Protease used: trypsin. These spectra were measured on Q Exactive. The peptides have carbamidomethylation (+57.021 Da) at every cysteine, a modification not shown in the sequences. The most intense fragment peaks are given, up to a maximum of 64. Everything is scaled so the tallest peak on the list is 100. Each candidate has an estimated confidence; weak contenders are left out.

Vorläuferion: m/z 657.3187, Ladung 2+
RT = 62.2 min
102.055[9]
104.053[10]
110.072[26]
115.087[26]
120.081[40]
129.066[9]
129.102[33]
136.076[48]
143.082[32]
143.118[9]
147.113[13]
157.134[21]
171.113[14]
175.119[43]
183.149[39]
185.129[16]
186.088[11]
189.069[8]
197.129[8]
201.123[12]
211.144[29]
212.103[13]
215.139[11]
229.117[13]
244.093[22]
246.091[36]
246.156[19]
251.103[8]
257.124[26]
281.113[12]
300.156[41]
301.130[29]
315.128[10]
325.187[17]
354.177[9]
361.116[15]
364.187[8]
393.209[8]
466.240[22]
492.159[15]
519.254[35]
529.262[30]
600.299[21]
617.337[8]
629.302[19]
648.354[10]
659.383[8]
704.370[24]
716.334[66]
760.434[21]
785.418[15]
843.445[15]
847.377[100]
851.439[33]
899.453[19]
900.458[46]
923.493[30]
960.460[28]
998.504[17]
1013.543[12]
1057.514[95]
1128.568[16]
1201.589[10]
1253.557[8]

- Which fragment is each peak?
  y1 +R 175.119, y4 +GAY 466.240, y5 +Y 629.302, y6 +S 716.334, y7 +M 847.377, y8 +L 960.460, y9 +P 1057.514, y9^2+ 529.262, b2 +AA 143.082, b3 +N 257.124, b4 +P 354.177, a2 115.087, internal-NPL 325.187, imm(M) 104.053, imm(Y) 136.076

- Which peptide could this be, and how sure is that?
  - AANPLMSYGAYR, 99%
Apparently also in the isolation window: LDYYTSNIGLR, 2+, precursor 657.84. Ions: b2 229.117, y6 659.383, y7 760.434, y8 923.493, y10 1201.589